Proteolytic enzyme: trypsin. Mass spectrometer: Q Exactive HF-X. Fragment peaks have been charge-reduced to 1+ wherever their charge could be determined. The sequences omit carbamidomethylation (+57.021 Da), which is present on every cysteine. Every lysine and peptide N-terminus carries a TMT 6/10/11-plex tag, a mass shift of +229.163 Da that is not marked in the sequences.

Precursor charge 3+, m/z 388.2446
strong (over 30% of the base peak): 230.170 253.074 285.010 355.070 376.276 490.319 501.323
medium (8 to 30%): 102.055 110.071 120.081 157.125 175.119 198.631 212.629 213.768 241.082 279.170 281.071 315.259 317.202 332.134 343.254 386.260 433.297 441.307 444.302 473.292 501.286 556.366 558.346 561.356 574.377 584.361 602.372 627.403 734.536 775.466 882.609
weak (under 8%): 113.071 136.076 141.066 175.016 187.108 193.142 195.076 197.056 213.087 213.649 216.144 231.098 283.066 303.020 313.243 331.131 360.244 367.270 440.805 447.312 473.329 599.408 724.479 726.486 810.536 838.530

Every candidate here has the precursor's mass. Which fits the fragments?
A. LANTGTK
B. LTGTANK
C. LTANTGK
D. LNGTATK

Option B, LTGTANK. Ion matches (b and y): 2 for A, 7 for B, 4 for C and 2 for D.

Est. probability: 98%
Marked peaks: 230.170 is whole tag, 315.259 is a(1), 343.254 is b(1), 376.276 is y(1), 444.302 is b(2), 473.292 is y(2)-NH3, 473.329 is a(3), 490.319 is y(2), 501.323 is b(3), 561.356 is y(3), 574.377 is a(4), 584.361 is b(4)-H2O, 602.372 is b(4)